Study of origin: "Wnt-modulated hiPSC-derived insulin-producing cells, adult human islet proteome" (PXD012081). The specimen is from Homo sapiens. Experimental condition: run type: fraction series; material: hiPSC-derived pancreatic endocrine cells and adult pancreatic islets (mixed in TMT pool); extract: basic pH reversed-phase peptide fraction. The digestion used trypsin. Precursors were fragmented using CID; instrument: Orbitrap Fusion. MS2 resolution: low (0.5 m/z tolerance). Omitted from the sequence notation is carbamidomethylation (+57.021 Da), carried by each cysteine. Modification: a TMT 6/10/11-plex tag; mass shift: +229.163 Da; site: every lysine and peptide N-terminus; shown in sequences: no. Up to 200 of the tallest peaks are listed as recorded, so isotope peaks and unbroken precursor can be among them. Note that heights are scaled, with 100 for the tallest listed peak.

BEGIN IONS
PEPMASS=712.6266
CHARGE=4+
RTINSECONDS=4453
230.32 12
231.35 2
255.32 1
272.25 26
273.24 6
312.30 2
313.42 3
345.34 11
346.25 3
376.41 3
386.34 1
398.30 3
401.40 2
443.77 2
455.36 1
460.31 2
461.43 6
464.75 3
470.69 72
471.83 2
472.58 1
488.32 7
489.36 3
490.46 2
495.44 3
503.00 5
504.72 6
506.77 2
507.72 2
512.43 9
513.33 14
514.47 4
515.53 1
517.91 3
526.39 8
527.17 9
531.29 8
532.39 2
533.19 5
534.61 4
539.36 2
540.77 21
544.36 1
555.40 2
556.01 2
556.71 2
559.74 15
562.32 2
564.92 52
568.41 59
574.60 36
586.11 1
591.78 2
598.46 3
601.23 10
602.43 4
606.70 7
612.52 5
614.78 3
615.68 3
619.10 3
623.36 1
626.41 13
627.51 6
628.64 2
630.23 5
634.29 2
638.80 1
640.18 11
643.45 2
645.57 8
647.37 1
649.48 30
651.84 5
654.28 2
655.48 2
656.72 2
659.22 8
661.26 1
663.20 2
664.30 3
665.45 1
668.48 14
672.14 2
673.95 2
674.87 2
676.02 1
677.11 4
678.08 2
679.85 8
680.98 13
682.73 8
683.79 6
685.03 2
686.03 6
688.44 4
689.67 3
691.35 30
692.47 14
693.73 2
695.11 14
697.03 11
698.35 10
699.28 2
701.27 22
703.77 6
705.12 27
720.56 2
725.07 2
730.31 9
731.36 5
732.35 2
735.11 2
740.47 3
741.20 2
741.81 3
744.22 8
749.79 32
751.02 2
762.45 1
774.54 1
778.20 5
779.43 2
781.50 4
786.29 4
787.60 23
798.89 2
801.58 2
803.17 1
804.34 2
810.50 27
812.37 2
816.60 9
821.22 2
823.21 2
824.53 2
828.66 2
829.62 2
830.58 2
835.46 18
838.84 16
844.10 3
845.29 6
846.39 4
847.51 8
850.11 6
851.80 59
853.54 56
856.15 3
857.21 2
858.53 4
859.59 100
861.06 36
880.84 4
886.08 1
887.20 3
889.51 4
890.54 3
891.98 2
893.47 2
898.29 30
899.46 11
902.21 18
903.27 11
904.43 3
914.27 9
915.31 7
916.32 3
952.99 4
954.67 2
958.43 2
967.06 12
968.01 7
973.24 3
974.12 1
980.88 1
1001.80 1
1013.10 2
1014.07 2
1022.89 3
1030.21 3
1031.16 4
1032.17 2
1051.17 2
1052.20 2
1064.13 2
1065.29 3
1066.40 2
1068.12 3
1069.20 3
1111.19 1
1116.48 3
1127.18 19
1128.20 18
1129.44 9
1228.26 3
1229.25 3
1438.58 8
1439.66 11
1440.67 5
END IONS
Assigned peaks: y2 +PR 272.25, y5 +LSE 601.23, y6 +E 730.31, y7 +D 845.29, y8 +G 902.21, y10 +PQ 1127.18, y13 +PLT 1438.58, y14^2 +K 898.29, y15^2 +H 967.06, b5 786.29, b6 +Q 914.27, b7^2 +H 526.39, b8^2 +K 705.12, b11-H2O^2 or b11-NH3^2 851.80, y6 isotope 731.36, y7 isotope 846.39, y8 isotope 903.27
First choice: DPALCQHKPLTPQGDELSEPR as its M+1 isotope
Match confidence: possible, 45%
Could also be: DPALCQ(+0.98)HKPLTPQGDELSEPR (possible, 40%); none of these (unlikely, 15%)
Measured neutral mass: 2846.477 Da (M+1 peak)